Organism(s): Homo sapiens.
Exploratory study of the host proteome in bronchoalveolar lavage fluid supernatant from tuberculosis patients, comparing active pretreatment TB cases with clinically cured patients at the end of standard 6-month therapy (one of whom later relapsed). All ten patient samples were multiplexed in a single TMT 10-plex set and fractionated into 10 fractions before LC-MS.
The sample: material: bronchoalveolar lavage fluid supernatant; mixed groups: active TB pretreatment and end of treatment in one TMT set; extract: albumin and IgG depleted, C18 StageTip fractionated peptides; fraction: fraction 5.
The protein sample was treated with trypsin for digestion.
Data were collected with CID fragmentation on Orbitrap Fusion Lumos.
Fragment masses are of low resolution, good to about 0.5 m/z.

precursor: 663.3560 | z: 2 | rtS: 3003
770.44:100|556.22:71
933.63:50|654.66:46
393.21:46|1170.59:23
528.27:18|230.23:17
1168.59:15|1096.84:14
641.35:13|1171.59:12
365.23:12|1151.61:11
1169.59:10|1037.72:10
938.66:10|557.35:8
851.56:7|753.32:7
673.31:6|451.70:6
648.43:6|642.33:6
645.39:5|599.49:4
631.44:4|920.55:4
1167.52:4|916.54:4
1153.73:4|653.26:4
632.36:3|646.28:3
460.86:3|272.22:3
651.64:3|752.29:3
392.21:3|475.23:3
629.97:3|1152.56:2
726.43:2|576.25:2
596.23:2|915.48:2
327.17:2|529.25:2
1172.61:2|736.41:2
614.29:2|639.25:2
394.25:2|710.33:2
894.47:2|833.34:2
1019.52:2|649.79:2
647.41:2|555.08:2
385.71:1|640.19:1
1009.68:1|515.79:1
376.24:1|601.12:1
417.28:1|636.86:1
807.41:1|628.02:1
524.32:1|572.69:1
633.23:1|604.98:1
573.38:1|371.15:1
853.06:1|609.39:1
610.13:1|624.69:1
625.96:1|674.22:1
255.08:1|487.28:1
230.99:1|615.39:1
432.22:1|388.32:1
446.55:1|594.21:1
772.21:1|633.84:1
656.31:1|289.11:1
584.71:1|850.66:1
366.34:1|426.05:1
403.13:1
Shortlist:
- (+229.16)-YYPPTSVNR	0.99
PTMs: a TMT 6/10/11-plex tag on the N-terminus
Calculated mass: 1324.6978 Da
Precursor error: -0.3 ppm
Matched intensity: 65%
Bonds covered: 8 of 8
Specificity: one end was not made by the enzyme
Residues the ladder does not order: none
Peak identities: y2-NH3 at 272.22, a1 at 365.23, b1 at 393.21, b1 M+1 at 394.25, y4 at 475.23, a2 at 528.27, b2 at 556.22, b2 M+1 at 557.35, y5 at 576.25, b3 at 653.26, parent-H2O(2+) at 654.66, y6 at 673.31, y6 M+1 at 674.22, y7-H2O at 752.29, y7-NH3 at 753.32, y7 at 770.44, b5 at 851.56, y8-H2O at 915.48, y8-NH3 at 916.54, b6-H2O at 920.55, y8 at 933.63, b6 at 938.66, b7 at 1037.72, b8 at 1151.61, b8 M+1 at 1152.56